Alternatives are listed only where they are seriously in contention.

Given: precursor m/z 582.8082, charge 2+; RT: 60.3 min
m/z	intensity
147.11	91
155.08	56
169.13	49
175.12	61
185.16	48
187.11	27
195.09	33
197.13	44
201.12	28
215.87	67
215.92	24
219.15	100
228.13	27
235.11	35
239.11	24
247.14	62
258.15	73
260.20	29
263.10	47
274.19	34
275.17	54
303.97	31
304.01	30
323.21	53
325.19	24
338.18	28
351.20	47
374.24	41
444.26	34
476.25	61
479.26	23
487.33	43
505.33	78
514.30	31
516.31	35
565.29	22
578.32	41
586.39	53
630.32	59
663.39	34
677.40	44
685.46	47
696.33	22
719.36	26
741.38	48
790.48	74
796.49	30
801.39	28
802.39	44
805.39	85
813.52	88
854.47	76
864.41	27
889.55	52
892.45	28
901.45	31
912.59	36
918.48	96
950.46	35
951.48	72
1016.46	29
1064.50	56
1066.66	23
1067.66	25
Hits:
  VFLSGM(ox)PELR (confidence 90%)
Molecular formula: C52H85N13O15S
Monoisotopic mass: 1163.6009 Da
Bonds covered: 4 of 9
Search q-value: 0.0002
Neutral mass: 1163.602 Da
Stretches of unproven order: V1-F2, S4-M6, P7-L9
Peaks accounted for: y1 = 175.12, a2 = 219.15, b2 = 247.14, y4 = 514.30, y7 = 805.39, y8-NH3 = 901.45, y8 = 918.48

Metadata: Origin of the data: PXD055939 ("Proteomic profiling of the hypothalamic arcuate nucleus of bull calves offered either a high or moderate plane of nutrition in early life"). Organism: Bos taurus. The study asks how a high versus moderate plane of nutrition from 2 to 12 weeks of age affects the proteome of the hypothalamic arcuate nucleus in dairy bull calves, in the context of earlier reproductive development. Arcuate nucleus tissue was collected at 12 weeks of age from calves in both diet groups and analysed by label-free proteomics, alongside miRNA and mRNA sequencing. Enzymatic digestion was performed using trypsin. How were the spectra acquired? On Q Exactive HF, using HCD.